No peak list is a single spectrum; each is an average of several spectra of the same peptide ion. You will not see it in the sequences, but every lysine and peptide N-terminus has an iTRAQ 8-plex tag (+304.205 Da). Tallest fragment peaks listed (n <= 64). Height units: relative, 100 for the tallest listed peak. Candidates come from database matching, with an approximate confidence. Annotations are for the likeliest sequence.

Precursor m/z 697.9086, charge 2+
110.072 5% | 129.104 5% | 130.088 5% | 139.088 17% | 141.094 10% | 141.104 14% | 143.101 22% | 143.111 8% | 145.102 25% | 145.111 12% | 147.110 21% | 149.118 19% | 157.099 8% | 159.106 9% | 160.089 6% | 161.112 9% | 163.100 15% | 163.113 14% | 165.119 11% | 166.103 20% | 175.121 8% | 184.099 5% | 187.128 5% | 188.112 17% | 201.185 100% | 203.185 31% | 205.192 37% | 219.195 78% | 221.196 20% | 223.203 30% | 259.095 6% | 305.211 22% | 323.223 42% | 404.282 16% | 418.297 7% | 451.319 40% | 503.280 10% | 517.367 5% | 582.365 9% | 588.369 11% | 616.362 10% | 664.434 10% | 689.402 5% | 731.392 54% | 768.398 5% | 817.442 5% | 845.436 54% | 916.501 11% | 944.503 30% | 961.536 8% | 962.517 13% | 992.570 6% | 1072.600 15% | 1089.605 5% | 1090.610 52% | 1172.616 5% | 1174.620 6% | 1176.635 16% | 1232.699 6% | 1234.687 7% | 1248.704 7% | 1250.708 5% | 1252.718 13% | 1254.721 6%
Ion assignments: 305.211 is cleaved tag, 451.319 is y1, 503.280 is b2, 588.369 is a3, 616.362 is b3, 664.434 is y3, 689.402 is prec-NH3^2, 731.392 is b4, 817.442 is a5, 845.436 is b5, 916.501 is a6, 944.503 is b6
Possible identities:
  Q[Gln->pyro-Glu]SLDNVK 99%
Chemical formula: C47[13C]14H103N15[15N]2O19 | Theoretical neutral mass: 1393.8027 Da | Intensity explained: 24% | Bond coverage: 5 of 6 | Protein: 2-iminobutanoate/2-iminopropanoate deaminase (ridA, P0AF93) | Residues whose order the peaks leave open: Q1-S2

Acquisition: The sample comes from Escherichia coli. Fragmentation used: HCD.